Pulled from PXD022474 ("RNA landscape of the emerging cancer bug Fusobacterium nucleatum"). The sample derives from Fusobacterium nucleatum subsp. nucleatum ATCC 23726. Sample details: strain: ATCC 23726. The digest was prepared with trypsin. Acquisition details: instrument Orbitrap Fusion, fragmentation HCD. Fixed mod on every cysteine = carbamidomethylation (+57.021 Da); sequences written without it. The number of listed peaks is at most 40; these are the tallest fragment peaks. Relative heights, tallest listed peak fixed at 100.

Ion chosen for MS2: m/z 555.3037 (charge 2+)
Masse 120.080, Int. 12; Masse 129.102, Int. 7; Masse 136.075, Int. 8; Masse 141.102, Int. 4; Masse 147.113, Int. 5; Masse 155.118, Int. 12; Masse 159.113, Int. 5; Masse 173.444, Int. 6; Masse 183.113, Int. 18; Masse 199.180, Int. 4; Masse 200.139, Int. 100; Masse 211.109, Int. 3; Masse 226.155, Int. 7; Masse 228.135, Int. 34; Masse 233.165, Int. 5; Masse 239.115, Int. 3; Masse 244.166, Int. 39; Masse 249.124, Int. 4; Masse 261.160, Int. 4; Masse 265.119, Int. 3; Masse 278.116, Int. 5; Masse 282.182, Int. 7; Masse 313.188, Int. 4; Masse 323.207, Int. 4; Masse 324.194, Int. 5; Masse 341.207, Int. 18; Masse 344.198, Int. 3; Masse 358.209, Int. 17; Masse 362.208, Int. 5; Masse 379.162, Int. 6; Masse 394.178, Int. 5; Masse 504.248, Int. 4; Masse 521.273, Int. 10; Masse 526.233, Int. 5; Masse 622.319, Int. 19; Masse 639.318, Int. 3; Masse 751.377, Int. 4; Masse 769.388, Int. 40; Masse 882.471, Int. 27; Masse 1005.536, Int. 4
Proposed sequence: NLLFTYNPK
Assignment confidence: 99%
Alternative assignments: none in contention
Modifications: none; Formula: C53H80N12O14; Theoretical neutral mass: 1108.5917 Da; Bond coverage: 7 of 8; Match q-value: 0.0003; Measured neutral mass: 1108.593 Da
Fragment assignments: 200.139: a2, 769.388: y6, 244.166: y2, 228.135: b2, 882.471: y7, 622.319: y5, 358.209: y3, 120.080: immonium F, 521.273: y4, 136.075: immonium Y, 129.102: y1-H2O, 226.155: y2-H2O, 379.162: int TYN, 362.208: int LFT, 526.233: int FTYN, 147.113: y1, 233.165: int LF-CO, 324.194: b3-NH3, 278.116: int YN, 323.207: b3-H2O, 249.124: int FT, 261.160: int LF, 504.248: y4-NH3, 751.377: y6-H2O, 344.198: int LFT-H2O, 265.119: int TY, 211.109: b2-NH3